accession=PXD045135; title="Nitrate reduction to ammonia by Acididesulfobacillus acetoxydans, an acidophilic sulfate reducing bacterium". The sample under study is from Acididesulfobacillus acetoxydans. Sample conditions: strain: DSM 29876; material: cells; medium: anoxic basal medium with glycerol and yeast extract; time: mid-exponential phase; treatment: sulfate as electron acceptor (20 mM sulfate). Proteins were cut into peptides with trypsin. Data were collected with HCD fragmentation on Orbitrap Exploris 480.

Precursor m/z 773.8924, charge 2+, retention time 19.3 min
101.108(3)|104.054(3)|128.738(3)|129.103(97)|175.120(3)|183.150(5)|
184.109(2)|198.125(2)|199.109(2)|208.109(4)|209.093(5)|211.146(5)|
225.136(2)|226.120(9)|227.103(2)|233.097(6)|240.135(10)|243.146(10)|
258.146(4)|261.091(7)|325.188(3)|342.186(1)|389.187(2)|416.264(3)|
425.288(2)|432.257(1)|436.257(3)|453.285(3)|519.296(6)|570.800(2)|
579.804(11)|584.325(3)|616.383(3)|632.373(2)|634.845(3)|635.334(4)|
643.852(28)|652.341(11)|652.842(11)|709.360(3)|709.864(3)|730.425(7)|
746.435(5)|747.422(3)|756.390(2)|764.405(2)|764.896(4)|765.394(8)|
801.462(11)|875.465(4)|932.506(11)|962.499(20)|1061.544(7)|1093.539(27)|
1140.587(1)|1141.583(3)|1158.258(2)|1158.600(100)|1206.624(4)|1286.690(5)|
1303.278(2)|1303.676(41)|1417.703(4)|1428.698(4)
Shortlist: {"MEKPEMANSLGAIR": "99%"}
Mods: none | Theoretical neutral mass: 1545.7643 Da | Matched intensity: 41% | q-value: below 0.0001 | Protein's organism: Acididesulfobacillus acetoxydans | Neutral mass: 1545.770 Da | Order not shown by the fragments: M1-E2, S9-L10, G11-I13
Peak identities:
* 1158.600 = y(11)+
* 643.852 = y(12)++
* 801.462 = y(8)+
* 579.804 = y(11)++
* 932.506 = y(9)+
* 240.135 = internal-SLG-H2O
* 261.091 = b(2)+
* 1061.544 = y(10)+
* 730.425 = y(7)+
* 233.097 = a(2)+
* 1286.690 = y(12)+
* 258.146 = internal-SLG
* 635.334 = y(12)-NH3++
* 175.120 = y(1)+
* 616.383 = y(6)+
* 416.264 = y(4)+
* 634.845 = y(12)-H2O++
* 101.108 = immonium K
* 104.054 = immonium M
* 1141.583 = y(11)-NH3+
* 389.187 = b(3)+
* 570.800 = y(11)-H2O++
* 1140.587 = y(11)-H2O+